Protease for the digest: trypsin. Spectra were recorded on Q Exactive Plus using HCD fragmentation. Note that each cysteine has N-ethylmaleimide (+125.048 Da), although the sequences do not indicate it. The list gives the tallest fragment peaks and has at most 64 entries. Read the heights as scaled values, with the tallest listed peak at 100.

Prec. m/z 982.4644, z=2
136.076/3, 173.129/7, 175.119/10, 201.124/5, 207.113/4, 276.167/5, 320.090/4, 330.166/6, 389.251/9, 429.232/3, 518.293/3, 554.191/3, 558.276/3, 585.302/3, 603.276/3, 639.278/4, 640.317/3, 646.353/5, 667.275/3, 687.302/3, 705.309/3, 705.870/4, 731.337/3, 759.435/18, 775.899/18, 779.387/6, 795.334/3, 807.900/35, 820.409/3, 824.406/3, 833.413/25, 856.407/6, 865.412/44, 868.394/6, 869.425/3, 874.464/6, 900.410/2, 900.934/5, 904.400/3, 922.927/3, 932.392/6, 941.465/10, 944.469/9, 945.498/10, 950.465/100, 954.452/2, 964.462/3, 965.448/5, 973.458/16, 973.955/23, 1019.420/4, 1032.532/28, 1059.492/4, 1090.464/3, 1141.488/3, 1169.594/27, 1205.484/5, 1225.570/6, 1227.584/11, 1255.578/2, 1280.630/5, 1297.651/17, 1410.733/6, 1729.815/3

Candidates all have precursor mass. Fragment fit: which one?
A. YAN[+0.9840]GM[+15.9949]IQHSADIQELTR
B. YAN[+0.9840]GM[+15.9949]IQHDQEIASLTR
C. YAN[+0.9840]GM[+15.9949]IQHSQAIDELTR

(A)
Matched fragment ions of the b and y series: 26 for A, 18 for B and 21 for C.

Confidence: firm, 99%
Assignments: 136.08 is imm. Y, 175.12 is y1, 207.11 is a2, 276.17 is y2, 320.09 is int. N[+0.9840]GM[+15.9949], 389.25 is y3, 518.29 is y4, 554.19 is b5, 585.30 is y10++, 603.28 is b6-CH4SO, 639.28 is a6, 640.32 is y11-H2O++, 646.35 is y5, 667.28 is b6, 705.87 is y12++, 731.34 is b7-CH4SO, 759.44 is y6, 775.90 is y14-CH4SO++, 779.39 is y13++, 795.33 is b7, 807.90 is y14++, 833.41 is y15-CH4SO++, 856.41 is y15-H2O++, 865.41 is y15++, 868.39 is b8-CH4SO, 874.46 is y7, 900.93 is y16++, 904.40 is a8, 932.39 is b8, 945.50 is y8, 950.47 is precursor-CH4SO++, 973.46 is precursor-H2O++, 973.96 is precursor-NH3++, 1019.42 is b9, 1032.53 is y9, 1090.46 is b10, 1141.49 is b11-CH4SO, 1169.59 is y10, 1205.48 is b11, 1280.63 is y11-NH3, 1297.65 is y11, 1410.73 is y12, 1729.82 is y15